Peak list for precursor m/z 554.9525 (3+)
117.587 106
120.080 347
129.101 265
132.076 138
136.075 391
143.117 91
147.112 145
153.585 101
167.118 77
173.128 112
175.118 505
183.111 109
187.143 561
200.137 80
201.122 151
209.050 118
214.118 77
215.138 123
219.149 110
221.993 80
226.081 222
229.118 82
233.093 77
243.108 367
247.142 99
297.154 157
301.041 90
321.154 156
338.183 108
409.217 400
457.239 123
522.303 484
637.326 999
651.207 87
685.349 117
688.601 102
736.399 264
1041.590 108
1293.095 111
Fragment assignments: 175.118 [y(1)] | 338.183 [y(2)] | 409.217 [y(3)] | 522.303 [y(4)] | 637.326 [y(5)] | 736.399 [y(6)] | 215.138 [b(2)] | 457.239 [b(4)] | 685.349 [b(6)] | 321.154 [y(2)-NH3] | 187.143 [a(2)] | 201.122 [int VE-CO] | 229.118 [int VE] | 243.108 [int NQ] | 136.075 [Imm-Y]
Candidate: TLNQVENQVDIAYR, probability 0.99
PTMs: none
Elemental formula: C71H115N21O25
Theoretical neutral mass: 1661.8373 Da
Explained intensity: 62%
Backbone bonds with an ion: 9 of 13
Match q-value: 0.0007
Organism: Nitrospira moscoviensis
Observed mass: 1661.836 Da
Order not shown by the fragments: T1-L2, N3-Q4, V5-E6, N7-Q8

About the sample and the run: The sample is from Nitrospira moscoviensis. Conditions of this sample: run type: fraction series; strain: M-1; genome: NZ_CP011801.1; material: cells; medium: NOB mineral salts medium with nitrite; setting: membrane bioreactor, steady state; extract: soluble protein fraction, high pH reversed-phase fractionated; fraction: high pH fraction 3. Protease used: trypsin. Recorded on Q Exactive.